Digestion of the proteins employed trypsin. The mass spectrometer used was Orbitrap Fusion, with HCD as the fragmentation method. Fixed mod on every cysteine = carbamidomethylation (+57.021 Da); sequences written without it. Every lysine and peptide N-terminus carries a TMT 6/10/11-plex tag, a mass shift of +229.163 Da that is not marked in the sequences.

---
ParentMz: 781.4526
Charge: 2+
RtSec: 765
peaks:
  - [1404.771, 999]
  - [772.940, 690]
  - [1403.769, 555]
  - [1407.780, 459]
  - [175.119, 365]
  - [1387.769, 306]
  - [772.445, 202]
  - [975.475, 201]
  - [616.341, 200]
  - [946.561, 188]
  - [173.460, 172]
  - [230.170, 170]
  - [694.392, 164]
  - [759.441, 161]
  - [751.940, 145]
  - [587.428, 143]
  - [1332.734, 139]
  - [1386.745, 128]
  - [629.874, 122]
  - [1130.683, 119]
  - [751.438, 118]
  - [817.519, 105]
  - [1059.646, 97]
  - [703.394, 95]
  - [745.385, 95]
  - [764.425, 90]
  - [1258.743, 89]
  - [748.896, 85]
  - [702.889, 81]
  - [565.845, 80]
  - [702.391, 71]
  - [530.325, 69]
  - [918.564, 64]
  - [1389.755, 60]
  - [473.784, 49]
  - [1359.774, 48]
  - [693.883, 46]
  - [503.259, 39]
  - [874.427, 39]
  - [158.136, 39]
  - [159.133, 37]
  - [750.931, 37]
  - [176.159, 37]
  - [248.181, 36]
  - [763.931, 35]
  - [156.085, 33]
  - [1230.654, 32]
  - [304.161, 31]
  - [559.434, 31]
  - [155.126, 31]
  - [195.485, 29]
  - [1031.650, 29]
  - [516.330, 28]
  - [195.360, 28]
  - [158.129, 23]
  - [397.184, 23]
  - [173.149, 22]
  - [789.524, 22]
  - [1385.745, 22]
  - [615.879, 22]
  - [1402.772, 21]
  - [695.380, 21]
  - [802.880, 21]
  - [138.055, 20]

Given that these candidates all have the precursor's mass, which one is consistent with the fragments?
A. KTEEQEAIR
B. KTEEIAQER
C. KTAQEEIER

Choose B, KTEEIAQER.

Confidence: 99%
Annotated peaks: 175.119: y1, 304.161: y2, 503.259: y4, 616.341: y5, 745.385: y6, 874.427: y7, 975.475: y8, 587.428: b1, 817.519: b3, 946.561: b4, 473.784: b4(2+), 1059.646: b5, 530.325: b5(2+), 1130.683: b6, 565.845: b6(2+), 1258.743: b7, 629.874: b7(2+), 694.392: b8(2+), 559.434: a1, 789.524: a3, 918.564: a4, 1031.650: a5, 772.445: parent-H2O(2+), 772.940: parent-NH3(2+), 230.170: tag ion